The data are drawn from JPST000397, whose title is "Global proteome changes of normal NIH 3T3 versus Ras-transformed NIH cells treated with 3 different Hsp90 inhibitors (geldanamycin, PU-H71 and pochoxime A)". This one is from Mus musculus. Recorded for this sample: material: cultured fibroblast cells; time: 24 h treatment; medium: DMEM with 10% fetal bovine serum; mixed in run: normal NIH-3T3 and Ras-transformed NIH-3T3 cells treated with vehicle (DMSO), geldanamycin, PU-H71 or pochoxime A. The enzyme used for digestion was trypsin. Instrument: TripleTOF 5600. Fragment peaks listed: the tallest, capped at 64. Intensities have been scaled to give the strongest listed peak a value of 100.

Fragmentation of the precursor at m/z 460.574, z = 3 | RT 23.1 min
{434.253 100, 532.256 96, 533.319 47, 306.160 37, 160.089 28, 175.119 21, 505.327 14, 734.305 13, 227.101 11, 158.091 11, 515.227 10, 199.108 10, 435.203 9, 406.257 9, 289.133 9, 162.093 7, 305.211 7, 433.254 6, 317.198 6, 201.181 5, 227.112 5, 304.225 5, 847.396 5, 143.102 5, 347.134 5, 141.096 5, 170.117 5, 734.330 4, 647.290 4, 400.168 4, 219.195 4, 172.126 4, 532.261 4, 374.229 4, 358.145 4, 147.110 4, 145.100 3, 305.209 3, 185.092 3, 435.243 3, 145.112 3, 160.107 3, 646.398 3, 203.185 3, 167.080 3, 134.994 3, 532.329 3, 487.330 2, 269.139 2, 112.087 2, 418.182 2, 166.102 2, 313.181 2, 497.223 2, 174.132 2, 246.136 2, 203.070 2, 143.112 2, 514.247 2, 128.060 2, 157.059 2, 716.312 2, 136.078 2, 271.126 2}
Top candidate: (+304.21)-EVLSDPEMR 99%
Modified residues: an iTRAQ 8-plex tag on the N-terminus; Intensity explained: 72%; Cleavages seen: 8 of 8; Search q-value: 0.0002; Organism: Mus musculus; Measured neutral mass: 1378.700 Da; Residues the ladder does not order: none
Annotated peaks: b1 (434.253), y4 (532.256), b2 (533.319), y2 (306.160), y1 (175.119), a2 (505.327), y6 (734.305), int(PE) (227.101), y1-NH3 (158.091), y4-NH3 (515.227), int(PE-CO) (199.108), y3 (435.203), a1 (406.257), y2-NH3 (289.133), intact tag (305.211), y7 (847.396), y5 (647.290), int(PEM) (358.145), b3 (646.398), imm(R-NH3) (112.087), y3-NH3 (418.182), y4-H2O (514.247), y6-H2O (716.312)